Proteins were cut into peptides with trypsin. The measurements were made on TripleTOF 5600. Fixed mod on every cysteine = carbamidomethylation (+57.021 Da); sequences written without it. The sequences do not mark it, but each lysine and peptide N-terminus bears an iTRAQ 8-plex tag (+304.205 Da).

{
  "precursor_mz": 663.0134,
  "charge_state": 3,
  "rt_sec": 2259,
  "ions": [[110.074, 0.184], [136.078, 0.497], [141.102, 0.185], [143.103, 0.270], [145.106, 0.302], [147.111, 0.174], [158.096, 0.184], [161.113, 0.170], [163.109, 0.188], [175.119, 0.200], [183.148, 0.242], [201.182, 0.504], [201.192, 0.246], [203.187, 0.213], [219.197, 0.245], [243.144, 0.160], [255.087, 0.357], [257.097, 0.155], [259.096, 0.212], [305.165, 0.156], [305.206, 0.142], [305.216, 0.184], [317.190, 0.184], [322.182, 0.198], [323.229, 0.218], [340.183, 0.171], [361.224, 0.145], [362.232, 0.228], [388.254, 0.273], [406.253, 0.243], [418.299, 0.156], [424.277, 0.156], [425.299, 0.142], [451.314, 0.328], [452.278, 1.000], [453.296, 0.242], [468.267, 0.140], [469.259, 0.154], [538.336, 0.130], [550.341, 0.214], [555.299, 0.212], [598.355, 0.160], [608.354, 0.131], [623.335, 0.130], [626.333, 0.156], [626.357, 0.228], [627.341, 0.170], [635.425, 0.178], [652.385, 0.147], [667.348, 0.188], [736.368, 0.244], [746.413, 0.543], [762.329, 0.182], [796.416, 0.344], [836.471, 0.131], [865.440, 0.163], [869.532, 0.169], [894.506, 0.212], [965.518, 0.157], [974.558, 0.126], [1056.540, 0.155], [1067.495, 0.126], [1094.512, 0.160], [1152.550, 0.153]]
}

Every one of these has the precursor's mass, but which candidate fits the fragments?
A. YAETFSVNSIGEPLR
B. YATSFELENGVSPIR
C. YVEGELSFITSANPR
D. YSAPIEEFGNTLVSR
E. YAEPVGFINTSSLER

Best fit: D

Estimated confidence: 99%
Explained peaks:
m/z 136.078: imm(Y)
m/z 175.119: y1
m/z 361.224: y3
m/z 468.267: b1
m/z 555.299: b2
m/z 598.355: a3
m/z 626.357: b3
m/z 746.413: y7
m/z 836.471: b5
m/z 965.518: b6